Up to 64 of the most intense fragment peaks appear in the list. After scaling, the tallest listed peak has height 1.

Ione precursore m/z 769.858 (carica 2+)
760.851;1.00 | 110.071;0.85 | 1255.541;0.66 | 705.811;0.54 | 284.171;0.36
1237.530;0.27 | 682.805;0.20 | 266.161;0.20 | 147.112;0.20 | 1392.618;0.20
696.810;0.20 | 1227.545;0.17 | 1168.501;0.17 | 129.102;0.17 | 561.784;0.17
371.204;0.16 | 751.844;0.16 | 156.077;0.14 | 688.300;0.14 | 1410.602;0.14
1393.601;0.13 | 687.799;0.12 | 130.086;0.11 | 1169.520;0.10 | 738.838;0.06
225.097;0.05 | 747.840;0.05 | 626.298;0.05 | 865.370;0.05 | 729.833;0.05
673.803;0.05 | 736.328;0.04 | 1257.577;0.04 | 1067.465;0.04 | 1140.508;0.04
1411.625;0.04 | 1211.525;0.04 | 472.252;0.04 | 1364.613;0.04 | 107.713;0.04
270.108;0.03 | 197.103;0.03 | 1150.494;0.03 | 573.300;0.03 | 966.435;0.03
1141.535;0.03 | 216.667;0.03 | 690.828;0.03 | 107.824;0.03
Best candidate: ASEEYRETTTSHK
Assignment confidence: high
Alternatives: none
Elemental formula: C63H99N19O26; Share of listed intensity explained: 75%; Bond coverage: 10 of 12; Order taken from the database: A1-S2, Y5-R6
Peak labels: 147.11 [y1+] | 284.17 [y2+] | 371.20 [y3+] | 472.25 [y4+] | 573.30 [y5+] | 561.78 [y9++] | 626.30 [y10++] | 690.83 [y11++] | 736.33 [b6+] | 865.37 [b7+] | 966.44 [b8+] | 1067.47 [b9+] | 1168.50 [b10+] | 1255.54 [b11+] | 1392.62 [b12+] | 696.81 [b12++] | 129.10 [y1-H2O+] | 130.09 [y1-NH3+] | 266.16 [y2-H2O+] | 270.11 [b3-H2O+] | 1150.49 [b10-H2O+] | 1237.53 [b11-H2O+] | 687.80 [b12-H2O++] | 688.30 [b12-NH3++] | 1227.55 [a11+] | 1364.61 [a12+] | 760.85 [prec-H2O++] | 197.10 [internal SH-CO] | 225.10 [internal SH] | 110.07 [imm(H)]

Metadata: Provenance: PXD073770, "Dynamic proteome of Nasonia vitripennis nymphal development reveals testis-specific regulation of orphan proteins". Biological source: Nasonia vitripennis. Digested with trypsin. Instrument | Q Exactive HF.